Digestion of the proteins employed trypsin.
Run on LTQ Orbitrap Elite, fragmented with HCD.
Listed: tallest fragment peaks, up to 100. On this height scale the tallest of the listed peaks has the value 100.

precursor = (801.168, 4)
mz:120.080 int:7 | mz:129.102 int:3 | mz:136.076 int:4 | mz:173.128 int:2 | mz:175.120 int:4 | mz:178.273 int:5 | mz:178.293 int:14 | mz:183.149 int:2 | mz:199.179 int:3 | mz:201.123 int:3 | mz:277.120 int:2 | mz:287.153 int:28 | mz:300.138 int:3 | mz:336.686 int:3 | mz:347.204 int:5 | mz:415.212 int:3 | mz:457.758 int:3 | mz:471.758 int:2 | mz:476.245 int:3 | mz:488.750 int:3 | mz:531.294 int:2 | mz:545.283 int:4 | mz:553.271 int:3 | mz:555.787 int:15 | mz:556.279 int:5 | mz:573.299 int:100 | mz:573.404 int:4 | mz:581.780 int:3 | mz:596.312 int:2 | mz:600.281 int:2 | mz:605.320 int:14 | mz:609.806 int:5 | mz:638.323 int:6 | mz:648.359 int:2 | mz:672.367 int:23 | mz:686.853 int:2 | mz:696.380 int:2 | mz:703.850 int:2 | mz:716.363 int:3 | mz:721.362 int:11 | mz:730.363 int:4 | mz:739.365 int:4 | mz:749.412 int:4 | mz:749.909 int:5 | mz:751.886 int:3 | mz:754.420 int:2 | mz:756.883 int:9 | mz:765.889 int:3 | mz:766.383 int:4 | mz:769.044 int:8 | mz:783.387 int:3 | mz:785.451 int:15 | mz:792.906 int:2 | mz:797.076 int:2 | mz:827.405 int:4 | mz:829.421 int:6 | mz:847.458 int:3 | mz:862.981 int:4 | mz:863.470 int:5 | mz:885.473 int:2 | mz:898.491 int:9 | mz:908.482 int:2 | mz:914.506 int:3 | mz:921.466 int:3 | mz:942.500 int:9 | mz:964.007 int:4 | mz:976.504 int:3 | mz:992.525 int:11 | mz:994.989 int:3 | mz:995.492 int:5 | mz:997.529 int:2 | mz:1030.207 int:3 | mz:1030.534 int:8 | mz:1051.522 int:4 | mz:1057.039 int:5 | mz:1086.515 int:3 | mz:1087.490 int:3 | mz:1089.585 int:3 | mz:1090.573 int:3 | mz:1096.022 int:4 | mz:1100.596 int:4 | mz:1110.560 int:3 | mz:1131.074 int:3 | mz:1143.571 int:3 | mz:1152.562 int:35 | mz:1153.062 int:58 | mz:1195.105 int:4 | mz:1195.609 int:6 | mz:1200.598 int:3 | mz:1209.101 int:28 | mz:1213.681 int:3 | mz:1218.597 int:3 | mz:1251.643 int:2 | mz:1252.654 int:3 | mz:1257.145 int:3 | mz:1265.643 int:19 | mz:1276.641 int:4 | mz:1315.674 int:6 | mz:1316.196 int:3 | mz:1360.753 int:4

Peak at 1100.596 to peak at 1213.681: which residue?
The spacing of 113.085 matches leucine or isoleucine (L/I), whose residue mass is 113.084.

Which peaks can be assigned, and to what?
y1+ 175.12, y3+ 347.20, y4+ 476.25, y5+ 573.30, y5++ 287.15, y6+ 672.37, y6++ 336.69, y7+ 785.45, y10+ 1100.60, y11+ 1213.68, y12+ 1360.75, y13++ 749.41, y16++ 862.98, y17++ 898.49, y18++ 964.01, y19++ 992.53, y20++ 1057.04, y28+++ 1030.21, b7+ 829.42, b7++ 415.21, b8+ 942.50, b8++ 471.76, b9+ 1089.59, b9++ 545.28, b10+ 1218.60, b10++ 609.81, b11++ 638.32, b12++ 703.85, b13++ 739.37, b17++ 921.47, b18++ 994.99, b19++ 1051.52, b20+++ 730.36, b21++ 1152.56, b22++ 1209.10, b23++ 1265.64, y5-NH3+ 556.28, b10-H2O+ 1200.60, b20-NH3++ 1086.52, b21-H2O++ 1143.57, b23-NH3++ 1257.15, a2+ 183.15, a8+ 914.51, internal SL-CO 173.13, internal SL 201.12, internal FE 277.12, imm(F) 120.08, imm(Y) 136.08, y13++ 13C 749.91, b18++ 13C 995.49, y28+++ 13C 1030.53, b21++ 13C 1153.06

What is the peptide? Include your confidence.
1) IPDRPYSLFEGMAGAVHFLSDILVPETAR: 99%

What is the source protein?
LanC-like protein 2 (Lancl2, Q9JJK2), residues 410 to 438.

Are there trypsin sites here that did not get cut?
No, none.

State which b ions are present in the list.
b7, b8, b9, b10, b11, b12, b13, b17, b18, b19, b20, b21, b22 and b23.